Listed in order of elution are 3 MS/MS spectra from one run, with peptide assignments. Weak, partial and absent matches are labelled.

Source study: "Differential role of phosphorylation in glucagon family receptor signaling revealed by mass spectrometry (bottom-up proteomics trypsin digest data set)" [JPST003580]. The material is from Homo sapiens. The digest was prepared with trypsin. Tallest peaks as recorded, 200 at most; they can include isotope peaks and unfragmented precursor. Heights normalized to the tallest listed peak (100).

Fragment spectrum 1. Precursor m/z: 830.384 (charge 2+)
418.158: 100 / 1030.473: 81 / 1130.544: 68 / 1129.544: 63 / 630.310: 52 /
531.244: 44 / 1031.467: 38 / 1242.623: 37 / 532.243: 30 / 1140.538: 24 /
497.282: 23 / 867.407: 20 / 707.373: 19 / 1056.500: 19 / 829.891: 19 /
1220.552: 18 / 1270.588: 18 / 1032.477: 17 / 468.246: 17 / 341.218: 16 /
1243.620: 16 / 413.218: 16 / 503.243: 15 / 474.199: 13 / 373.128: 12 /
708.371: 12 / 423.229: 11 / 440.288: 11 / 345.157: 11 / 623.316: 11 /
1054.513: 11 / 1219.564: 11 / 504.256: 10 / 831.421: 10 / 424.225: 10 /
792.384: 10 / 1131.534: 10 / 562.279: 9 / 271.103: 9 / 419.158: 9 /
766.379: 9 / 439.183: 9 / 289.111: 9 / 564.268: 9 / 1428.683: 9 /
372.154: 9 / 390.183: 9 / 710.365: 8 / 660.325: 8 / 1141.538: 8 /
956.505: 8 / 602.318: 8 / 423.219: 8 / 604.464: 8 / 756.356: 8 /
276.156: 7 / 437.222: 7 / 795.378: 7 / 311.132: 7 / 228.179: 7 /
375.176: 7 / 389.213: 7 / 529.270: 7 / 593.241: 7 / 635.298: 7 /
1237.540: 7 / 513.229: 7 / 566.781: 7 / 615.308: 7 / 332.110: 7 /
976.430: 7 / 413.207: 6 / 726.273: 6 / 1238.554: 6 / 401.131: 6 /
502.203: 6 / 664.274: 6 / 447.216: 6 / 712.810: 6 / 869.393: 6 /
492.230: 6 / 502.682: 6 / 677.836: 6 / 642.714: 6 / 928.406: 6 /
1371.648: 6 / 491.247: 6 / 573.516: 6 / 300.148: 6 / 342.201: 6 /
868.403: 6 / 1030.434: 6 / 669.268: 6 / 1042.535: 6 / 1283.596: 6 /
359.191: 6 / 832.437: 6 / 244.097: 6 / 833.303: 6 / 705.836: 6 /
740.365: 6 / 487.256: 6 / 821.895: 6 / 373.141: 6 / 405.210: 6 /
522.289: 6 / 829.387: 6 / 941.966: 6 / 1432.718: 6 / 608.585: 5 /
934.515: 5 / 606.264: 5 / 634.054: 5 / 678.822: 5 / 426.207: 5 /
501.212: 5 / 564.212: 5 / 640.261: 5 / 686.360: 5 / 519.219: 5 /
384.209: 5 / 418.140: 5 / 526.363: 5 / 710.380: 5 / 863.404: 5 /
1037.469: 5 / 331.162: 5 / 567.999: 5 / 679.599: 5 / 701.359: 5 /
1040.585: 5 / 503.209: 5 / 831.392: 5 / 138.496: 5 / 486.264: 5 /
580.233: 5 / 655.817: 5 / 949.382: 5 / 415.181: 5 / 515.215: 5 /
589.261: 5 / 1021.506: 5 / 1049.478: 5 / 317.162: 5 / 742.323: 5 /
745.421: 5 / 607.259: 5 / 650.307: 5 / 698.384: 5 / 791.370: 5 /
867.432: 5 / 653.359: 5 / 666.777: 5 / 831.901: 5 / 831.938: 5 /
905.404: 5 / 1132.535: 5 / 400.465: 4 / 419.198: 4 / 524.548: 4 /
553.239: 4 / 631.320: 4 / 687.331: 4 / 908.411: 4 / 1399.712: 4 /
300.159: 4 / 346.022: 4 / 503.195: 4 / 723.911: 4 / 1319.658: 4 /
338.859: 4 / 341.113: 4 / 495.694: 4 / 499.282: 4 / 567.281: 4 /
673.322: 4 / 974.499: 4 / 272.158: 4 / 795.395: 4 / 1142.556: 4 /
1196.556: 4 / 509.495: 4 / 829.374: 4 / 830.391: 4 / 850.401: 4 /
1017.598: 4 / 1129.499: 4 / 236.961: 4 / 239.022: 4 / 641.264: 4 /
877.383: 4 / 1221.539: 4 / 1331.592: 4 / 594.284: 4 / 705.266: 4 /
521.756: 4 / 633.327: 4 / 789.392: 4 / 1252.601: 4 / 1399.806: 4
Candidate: [Carbamidomethyl]-SSGEIVYC[Carbamidomethyl]GQVFEK (moderate)
Measured neutral mass: 1658.753 Da
Marked peaks:
  271.10 b3-H2O
  276.16 y2
  289.11 b3
  342.20 internal EIV
  405.21 y3-H2O
  418.16 b4
  419.16 b4 isotope
  423.22 y3
  513.23 b5-H2O
  522.29 y4
  531.24 b5
  532.24 b5 isotope
  602.32 a6
  630.31 b6
  633.33 y5-NH3
  705.84 y12-H2O++
  707.37 y6
  708.37 y6 isotope
  830.39 precursor++
  867.41 y7
  868.40 y7 isotope
  1030.47 y8
  1031.47 y8 isotope
  1032.48 y8 2nd isotope
  1129.54 y9
  1130.54 y9 isotope
  1219.56 b11-H2O
  1237.54 b11
  1238.55 b11 isotope
  1242.62 y10
  1243.62 y10 isotope
  1371.65 y11
  1428.68 y12

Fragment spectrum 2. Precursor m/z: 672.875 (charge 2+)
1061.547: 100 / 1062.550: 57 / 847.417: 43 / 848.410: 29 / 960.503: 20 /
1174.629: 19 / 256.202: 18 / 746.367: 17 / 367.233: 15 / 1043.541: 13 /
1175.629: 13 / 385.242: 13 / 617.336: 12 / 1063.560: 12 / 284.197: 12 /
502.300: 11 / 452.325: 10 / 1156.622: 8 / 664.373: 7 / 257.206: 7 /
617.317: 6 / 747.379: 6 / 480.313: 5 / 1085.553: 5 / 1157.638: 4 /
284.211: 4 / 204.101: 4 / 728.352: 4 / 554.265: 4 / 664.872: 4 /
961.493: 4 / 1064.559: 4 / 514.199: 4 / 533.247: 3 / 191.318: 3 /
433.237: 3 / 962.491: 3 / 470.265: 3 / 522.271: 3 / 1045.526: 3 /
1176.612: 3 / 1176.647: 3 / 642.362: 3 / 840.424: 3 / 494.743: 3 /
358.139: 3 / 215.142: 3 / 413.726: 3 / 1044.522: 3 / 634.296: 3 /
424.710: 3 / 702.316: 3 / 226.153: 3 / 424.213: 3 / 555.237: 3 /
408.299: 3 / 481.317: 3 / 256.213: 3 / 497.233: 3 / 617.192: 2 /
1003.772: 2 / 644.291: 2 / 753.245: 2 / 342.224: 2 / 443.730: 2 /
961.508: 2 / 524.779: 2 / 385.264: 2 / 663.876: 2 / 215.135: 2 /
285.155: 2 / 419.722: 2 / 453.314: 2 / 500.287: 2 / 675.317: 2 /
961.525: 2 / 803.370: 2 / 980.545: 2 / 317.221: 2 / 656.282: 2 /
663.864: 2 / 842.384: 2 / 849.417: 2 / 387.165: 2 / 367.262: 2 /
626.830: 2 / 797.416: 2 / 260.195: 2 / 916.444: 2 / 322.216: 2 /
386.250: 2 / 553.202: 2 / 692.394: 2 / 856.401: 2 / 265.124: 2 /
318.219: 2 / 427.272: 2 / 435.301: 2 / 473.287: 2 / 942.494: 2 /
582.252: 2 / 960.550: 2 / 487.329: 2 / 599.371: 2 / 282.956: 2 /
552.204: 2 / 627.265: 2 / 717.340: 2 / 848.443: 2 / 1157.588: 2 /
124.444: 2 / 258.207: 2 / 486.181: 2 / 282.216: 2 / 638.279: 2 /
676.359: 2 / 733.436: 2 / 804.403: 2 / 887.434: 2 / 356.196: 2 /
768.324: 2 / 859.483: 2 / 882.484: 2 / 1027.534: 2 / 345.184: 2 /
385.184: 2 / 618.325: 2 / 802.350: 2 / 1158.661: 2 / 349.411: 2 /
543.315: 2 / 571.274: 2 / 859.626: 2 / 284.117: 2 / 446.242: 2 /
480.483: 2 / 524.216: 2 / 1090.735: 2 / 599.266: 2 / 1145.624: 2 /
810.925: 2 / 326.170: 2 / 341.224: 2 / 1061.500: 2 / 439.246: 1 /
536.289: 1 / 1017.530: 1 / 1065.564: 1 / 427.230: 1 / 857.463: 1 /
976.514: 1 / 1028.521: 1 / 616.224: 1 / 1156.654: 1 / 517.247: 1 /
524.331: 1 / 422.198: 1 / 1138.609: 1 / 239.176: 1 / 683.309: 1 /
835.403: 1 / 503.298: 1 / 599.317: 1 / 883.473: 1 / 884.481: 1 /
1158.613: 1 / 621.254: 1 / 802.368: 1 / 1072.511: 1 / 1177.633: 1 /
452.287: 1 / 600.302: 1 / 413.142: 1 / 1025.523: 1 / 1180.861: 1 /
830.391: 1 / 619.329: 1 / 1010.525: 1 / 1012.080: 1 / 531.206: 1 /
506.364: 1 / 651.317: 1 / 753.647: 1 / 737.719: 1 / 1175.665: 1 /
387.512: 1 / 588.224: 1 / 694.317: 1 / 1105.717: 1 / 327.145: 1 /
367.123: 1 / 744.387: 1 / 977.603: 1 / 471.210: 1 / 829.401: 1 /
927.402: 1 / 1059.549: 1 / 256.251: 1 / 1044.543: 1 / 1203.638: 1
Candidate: [Carbamidomethyl]-LLTLTQSAQGQK (very low); or [Carbamidomethyl]-LLTTLQSAQGQK (very low)
The order of two neighbouring residues is in doubt.
Measured neutral mass: 1343.735 Da
Marked peaks, assuming the first:
  215.14 internal LT
  256.20 a2
  257.21 a2 isotope
  258.21 a2 2nd isotope
  284.20 b2
  367.23 b3-H2O
  385.24 b3
  424.21 y8++
  480.31 b4-H2O
  481.32 b4-H2O isotope
  522.27 y10-H2O++
  599.37 b5
  600.30 y6-H2O
  663.86 precursor-H2O++
  746.37 y7
  829.40 y8-H2O
  830.39 y8-NH3
  847.42 y8
  942.49 y9-H2O
  960.50 y9
  961.51 y9 isotope
  1043.54 y10-H2O
  1044.52 y10-NH3
  1044.54 y10-H2O isotope
  1045.53 y10-NH3 isotope
  1061.55 y10
  1062.55 y10 isotope
  1063.56 y10 2nd isotope
  1064.56 y10 3rd isotope
  1156.62 y11-H2O
  1174.63 y11
  1175.63 y11 isotope

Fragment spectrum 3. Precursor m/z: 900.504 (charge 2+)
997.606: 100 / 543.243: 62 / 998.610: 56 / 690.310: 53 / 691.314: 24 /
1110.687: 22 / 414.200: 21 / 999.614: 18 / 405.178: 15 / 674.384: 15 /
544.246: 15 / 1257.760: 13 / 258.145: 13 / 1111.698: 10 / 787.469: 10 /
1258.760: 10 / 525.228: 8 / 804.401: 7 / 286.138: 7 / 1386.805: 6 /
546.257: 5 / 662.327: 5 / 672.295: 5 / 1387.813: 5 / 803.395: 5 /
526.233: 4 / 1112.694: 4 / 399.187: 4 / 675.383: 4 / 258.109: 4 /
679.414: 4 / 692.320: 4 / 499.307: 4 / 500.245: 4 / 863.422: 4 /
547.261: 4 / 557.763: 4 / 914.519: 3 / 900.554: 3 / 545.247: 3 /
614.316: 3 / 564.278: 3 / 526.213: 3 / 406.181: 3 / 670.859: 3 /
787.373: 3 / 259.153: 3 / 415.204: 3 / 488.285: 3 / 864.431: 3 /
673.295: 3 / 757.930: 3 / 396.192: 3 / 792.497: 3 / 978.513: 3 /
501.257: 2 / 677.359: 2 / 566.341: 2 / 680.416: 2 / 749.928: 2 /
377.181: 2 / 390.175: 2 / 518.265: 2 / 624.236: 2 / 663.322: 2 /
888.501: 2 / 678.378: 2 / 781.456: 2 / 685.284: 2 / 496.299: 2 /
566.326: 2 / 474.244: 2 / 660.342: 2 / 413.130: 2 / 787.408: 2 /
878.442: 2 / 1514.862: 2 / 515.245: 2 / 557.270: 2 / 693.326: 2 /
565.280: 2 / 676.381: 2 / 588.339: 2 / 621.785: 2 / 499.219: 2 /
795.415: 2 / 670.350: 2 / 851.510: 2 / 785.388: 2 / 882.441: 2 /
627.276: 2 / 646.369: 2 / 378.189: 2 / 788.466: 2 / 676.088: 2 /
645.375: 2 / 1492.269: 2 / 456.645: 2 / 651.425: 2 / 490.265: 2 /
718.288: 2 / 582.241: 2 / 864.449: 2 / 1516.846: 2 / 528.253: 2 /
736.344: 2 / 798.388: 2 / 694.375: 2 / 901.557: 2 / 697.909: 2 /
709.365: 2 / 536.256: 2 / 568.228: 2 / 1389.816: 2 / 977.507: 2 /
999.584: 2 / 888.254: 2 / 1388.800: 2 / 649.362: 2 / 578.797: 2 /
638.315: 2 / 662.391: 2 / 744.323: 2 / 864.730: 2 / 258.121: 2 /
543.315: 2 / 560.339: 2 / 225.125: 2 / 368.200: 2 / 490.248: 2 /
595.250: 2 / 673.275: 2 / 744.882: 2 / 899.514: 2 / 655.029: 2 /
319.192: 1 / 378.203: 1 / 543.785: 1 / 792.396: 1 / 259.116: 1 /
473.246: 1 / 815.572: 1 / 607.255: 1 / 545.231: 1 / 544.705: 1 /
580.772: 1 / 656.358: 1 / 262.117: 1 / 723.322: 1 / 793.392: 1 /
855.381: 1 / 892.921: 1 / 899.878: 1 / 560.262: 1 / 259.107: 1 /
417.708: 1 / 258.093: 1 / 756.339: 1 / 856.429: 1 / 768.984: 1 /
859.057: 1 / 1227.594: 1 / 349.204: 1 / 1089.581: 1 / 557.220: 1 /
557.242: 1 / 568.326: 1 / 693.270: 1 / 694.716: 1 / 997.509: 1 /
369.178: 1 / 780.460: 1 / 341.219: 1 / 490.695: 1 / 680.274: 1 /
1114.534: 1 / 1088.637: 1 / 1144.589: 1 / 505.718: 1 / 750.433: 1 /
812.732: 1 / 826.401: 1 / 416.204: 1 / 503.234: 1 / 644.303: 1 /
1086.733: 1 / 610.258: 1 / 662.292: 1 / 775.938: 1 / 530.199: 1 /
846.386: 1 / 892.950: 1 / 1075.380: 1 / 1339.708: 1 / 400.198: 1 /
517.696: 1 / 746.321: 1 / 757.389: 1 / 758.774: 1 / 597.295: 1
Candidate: [Carbamidomethyl]-DLQEFIPLINQITAK (moderate)
Measured neutral mass: 1798.993 Da
Marked peaks:
  258.11 internal QE
  258.15 a2
  286.14 b2
  341.22 internal LIN
  396.19 b3-H2O
  405.18 internal QEF
  406.18 internal QEF isotope
  414.20 b3
  415.20 b3 isotope
  416.20 b3 2nd isotope
  499.31 y9++
  515.25 a4
  518.27 internal LQEF
  525.23 b4-H2O
  526.21 b4-NH3
  526.23 b4-H2O isotope
  543.24 b4
  543.32 y5-NH3
  544.25 b4 isotope
  545.25 b4 2nd isotope
  560.34 y5
  672.30 b5-H2O
  673.30 b5-H2O isotope
  674.38 y6
  675.38 y6 isotope
  676.38 y6 2nd isotope
  679.41 internal PLINQI
  680.42 internal PLINQI isotope
  690.31 b5
  691.31 b5 isotope
  692.32 b5 2nd isotope
  693.33 b5 3rd isotope
  757.93 y13++
  785.39 b6-H2O
  787.47 y7
  788.47 y7 isotope
  803.40 b6
  882.44 b7-H2O
  997.61 y9
  998.61 y9 isotope
  999.61 y9 2nd isotope
  1110.69 y10
  1111.70 y10 isotope
  1112.69 y10 2nd isotope
  1257.76 y11
  1258.76 y11 isotope
  1386.81 y12
  1387.81 y12 isotope
  1514.86 y13